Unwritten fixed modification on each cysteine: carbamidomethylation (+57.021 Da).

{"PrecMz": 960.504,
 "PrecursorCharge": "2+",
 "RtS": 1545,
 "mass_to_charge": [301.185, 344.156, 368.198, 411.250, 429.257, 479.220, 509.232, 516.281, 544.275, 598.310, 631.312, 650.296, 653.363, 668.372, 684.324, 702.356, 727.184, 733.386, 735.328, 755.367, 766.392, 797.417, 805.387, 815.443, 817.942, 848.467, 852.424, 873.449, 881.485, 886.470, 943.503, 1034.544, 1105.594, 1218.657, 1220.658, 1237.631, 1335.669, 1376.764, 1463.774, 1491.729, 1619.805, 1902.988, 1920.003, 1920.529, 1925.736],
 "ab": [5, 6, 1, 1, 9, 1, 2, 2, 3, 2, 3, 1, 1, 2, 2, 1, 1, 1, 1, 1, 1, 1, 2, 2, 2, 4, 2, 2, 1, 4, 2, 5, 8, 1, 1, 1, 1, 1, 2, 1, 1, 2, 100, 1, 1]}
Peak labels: 301.185 (y3 +PGK); 848.467 (y7); 1034.544 (y8 +W); 1105.594 (y9 +A); 1218.657 (y10 +L); 1463.774 (y13 +SSA); 881.485 (y16(2+) +QGI); 344.156 (b4); 544.275 (b6 +IS); 631.312 (b7 +S); 886.470 (b10 +ALA); 1491.729 (b14); 1619.805 (b15 +K); 668.372 (y6-NH3); 684.324 (b8-H2O); 797.417 (b9-H2O); 516.281 (a6); 1920.003 (prec)
Best candidate: ASQGISSALAWYQQKPGK
Estimated confidence: near certain
Modified residues: none; Theoretical neutral mass: 1918.9901 Da; Explained intensity: 77%; Bond coverage: 11 of 17; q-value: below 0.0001; From protein: Immunoglobulin kappa variable 1D-13 (IGKV1D-13, A0A0B4J2D9); Observed mass: 1918.993 Da

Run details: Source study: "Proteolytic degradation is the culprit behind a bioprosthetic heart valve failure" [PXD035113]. The sample is from Homo sapiens. The peptides result from digestion with trypsin. Tandem mass spectra were obtained on maXis.